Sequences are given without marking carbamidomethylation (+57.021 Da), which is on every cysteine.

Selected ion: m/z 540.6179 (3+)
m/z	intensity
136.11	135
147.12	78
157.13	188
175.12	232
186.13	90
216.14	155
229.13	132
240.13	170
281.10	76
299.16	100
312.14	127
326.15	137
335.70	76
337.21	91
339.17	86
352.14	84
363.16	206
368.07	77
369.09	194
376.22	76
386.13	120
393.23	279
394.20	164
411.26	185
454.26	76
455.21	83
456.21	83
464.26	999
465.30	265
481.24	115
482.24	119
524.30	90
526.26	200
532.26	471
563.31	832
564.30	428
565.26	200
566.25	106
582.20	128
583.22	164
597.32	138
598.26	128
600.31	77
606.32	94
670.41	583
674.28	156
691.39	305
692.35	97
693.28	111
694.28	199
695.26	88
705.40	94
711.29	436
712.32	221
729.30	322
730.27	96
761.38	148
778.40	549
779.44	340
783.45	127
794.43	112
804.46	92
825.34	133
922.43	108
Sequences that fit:
1. QQELTEISQVAFAR [99%]
Modifications: none | Calculated mass: 1618.8315 Da | Intensity explained: 48% | Bonds covered: 9 of 13 | Taxon: Trichodesmium erythraeum | Measured neutral mass: 1618.832 Da
Ions assigned:
  157.13 y1-18
  175.12 y1
  229.13 a2 or y2-17
  240.13 b2-17
  368.07 b3-18
  369.09 b3-17
  376.22 y3-17
  386.13 b3
  393.23 y3
  456.21 b8-18^2
  464.26 y4
  481.24 b4-18
  482.24 b4-17
  563.31 y5
  600.31 b5
  691.39 y6
  692.35 y6 iso1
  711.29 b6-18
  729.30 b6
  730.27 b6 iso1
  761.38 y7-17
  778.40 y7
  779.44 y7 iso1

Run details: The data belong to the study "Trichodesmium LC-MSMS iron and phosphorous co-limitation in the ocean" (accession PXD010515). The sample under study is from Trichodesmium erythraeum IMS101. Digestion protease: trypsin. Data acquired on Orbitrap Fusion. Fragment m/z values are accurate only to about 0.5.